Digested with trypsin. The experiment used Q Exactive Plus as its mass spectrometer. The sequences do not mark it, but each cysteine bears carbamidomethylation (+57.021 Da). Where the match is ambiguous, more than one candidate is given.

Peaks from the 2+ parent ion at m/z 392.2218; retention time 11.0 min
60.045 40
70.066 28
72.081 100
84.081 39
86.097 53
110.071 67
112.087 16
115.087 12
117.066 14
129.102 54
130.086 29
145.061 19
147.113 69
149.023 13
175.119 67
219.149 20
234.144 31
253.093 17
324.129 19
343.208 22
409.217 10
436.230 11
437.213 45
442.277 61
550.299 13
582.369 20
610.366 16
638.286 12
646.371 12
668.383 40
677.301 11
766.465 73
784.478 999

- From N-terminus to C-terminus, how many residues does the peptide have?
  7 residues long.

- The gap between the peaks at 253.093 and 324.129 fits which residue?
  The separation is 71.036, consistent with alanine (A) at residue mass 71.037.

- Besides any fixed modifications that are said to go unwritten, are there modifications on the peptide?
  Modifications to report: none.

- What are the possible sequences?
  HDALISK 0.99

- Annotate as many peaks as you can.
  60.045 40 imm S
70.066 28 n/a
72.081 100 n/a
84.081 39 imm K-NH3
86.097 53 imm L/I
110.071 67 imm H
112.087 16 n/a
115.087 12 n/a
117.066 14 n/a
129.102 54 y1-H2O
130.086 29 y1-NH3
145.061 19 n/a
147.113 69 y1
149.023 13 n/a
175.119 67 n/a
219.149 20 n/a
234.144 31 y2
253.093 17 b2
324.129 19 b3
343.208 22 n/a
409.217 10 a4
436.230 11 n/a
437.213 45 b4
442.277 61 n/a
550.299 13 b5
582.369 20 n/a
610.366 16 n/a
638.286 12 n/a
646.371 12 y6
668.383 40 n/a
677.301 11 n/a
766.465 73 n/a
784.478 999 n/a